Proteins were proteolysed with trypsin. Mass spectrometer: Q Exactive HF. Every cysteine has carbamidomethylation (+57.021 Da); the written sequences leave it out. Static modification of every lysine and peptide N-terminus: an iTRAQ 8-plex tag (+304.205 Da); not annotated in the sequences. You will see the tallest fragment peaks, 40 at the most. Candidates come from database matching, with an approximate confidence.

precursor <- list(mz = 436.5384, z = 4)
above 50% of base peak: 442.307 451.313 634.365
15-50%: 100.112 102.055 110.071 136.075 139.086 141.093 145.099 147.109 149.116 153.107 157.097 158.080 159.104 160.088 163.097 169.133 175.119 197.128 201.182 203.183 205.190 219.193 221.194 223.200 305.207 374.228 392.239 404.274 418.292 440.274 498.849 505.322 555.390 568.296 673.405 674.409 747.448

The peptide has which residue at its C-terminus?
It is lysine (K).

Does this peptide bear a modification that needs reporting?
No, none.

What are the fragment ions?
y1+ = 451.313, y2++ = 442.307, y3++ = 498.849, y4++ = 555.390, b1+ = 418.292, b2+ = 505.322, b3+ = 634.365, b4+ = 747.448, imm. E = 102.055, intact tag = 305.207

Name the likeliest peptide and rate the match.
LSELIKK
Posterior probability: 0.90

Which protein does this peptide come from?
Uncharacterized protein (C7M84_008032, A0A3R7P2E9), residues 522 to 528.

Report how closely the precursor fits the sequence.
Since the calculated m/z is 436.5431, the error works out to -10.8 ppm.